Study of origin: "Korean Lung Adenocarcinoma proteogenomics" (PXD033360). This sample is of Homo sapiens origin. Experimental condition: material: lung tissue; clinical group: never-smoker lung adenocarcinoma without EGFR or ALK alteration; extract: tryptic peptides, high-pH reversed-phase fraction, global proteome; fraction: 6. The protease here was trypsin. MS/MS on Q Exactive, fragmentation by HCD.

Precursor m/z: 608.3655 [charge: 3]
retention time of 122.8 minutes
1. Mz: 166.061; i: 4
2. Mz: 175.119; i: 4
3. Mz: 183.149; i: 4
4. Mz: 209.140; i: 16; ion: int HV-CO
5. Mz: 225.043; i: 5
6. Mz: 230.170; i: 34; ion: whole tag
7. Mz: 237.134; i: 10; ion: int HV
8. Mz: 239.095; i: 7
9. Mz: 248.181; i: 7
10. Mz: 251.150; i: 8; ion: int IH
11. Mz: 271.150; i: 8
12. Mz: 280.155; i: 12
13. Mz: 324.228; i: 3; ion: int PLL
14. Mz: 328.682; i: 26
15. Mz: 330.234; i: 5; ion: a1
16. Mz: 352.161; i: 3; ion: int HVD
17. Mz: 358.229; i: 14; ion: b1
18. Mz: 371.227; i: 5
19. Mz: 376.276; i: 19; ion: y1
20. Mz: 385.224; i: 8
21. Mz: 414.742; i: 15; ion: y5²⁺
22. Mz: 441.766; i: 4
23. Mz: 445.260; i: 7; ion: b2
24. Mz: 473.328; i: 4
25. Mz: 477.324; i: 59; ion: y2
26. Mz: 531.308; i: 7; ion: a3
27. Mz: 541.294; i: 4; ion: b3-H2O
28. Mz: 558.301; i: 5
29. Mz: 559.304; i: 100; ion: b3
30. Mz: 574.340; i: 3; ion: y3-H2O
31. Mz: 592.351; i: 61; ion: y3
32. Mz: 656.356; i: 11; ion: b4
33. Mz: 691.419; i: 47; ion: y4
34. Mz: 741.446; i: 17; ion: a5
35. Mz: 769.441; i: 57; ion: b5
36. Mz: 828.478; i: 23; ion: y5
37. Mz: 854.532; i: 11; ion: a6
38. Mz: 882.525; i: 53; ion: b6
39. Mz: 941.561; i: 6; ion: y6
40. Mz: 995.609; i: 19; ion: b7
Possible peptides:
#1 [+229.1629]-QSNPLLIHVDTK[+229.1629] - confident
Mods: a TMT 6/10/11-plex tag on the N-terminus and a TMT 6/10/11-plex tag on K12 | Elemental formula: C76[13C]8H141N19[15N]2O23 | Species: Homo sapiens | Stretches of unproven order: none